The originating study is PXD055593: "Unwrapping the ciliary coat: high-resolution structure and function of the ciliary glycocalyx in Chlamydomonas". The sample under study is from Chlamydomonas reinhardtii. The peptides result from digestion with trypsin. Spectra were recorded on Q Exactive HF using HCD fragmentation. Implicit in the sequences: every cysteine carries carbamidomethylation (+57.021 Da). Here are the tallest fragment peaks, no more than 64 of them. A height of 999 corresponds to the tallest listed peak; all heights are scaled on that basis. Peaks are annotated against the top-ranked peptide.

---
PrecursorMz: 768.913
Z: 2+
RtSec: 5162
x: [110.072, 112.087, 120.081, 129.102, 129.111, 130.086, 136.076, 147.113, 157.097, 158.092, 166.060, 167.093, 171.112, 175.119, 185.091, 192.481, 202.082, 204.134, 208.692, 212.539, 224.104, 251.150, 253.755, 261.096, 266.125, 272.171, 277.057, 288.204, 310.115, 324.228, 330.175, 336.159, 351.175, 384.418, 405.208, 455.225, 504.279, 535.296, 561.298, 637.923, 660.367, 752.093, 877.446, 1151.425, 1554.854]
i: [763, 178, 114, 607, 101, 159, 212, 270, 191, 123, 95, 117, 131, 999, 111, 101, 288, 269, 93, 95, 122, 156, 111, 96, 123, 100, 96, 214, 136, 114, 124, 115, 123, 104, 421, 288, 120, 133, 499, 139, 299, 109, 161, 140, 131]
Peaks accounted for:
imm. H	110.072
y1-H2O	129.102
y1-NH3	130.086
y1	147.113
b2	202.082
y2	204.134
int. GHA	266.125
y4-H2O	330.175
y5	405.208
y6	504.279
y7	561.298
y8	660.367
b9	877.446
Top hit: SNPSGHALLVGVGGSGK (very likely)
Chemical formula: C65H109N21O22 | Matched intensity: 45% | Backbone bonds with an ion: 7 of 16 | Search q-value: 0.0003 | Precursor neutral mass: 1535.811 Da | Residues the ladder does not order: S1-N2, P3-L9, G13-S15